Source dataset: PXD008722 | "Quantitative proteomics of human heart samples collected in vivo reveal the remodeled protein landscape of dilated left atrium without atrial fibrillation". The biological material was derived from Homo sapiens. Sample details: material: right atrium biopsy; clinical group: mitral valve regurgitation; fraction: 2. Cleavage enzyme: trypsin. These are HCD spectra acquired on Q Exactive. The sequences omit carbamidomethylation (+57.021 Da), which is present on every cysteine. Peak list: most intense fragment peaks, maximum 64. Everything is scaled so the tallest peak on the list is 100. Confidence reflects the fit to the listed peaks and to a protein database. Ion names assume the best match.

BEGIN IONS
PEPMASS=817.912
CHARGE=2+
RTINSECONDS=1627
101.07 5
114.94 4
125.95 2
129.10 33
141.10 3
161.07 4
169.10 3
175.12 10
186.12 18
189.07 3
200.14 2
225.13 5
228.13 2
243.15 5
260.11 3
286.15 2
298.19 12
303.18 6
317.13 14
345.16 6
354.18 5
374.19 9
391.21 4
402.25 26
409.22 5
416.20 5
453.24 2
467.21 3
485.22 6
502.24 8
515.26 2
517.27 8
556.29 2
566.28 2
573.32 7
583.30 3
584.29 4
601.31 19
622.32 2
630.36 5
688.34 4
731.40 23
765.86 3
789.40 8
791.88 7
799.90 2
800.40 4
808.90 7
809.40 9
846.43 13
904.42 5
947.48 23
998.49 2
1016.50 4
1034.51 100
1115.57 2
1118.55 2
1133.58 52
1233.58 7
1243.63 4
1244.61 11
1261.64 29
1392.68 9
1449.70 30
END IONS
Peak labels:
175.12,y1 +R
303.18,y2 +Q
402.25,y3 +V
517.27,y4 +D
630.36,y5 +L
731.40,y6 +T
846.43,y7 +D
947.48,y8 +T
1034.51,y9 +S
1133.58,y10 +V
1261.64,y11 +Q
1392.68,y12 +M
1449.70,y13 +G
186.12,b2 +GK
243.15,b3 +G
374.19,b4 +M
502.24,b5 +Q
601.31,b6 +V
688.34,b7 +S
789.40,b8 +T
904.42,b9 +D
1118.55,b11 +TL
1233.58,b12 +D
286.15,y2-NH3
1016.50,y9-H2O
1115.57,y10-H2O
1243.63,y11-H2O
1244.61,y11-NH3
622.32,y11-H2O²⁺
169.10,b2-NH3
225.13,b3-H2O
485.22,b5-NH3
583.30,b6-H2O
584.29,b6-NH3
573.32,a6
808.90,parent-H2O²⁺
809.40,parent-NH3²⁺
161.07,int(GM-CO)
189.07,int(GM)
200.14,int(QV-CO)
228.13,int(QV)
260.11,int(MQ)
317.13,int(GMQ)
416.20,int(GMQV)
101.07,Q immonium
Best match: GKGMQVSTDTLDVQR
Confidence: 0.99
Elemental formula: C66H115N21O25S
Share of listed intensity explained: 83%
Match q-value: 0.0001
Protein's organism: Homo sapiens
Observed mass: 1633.809 Da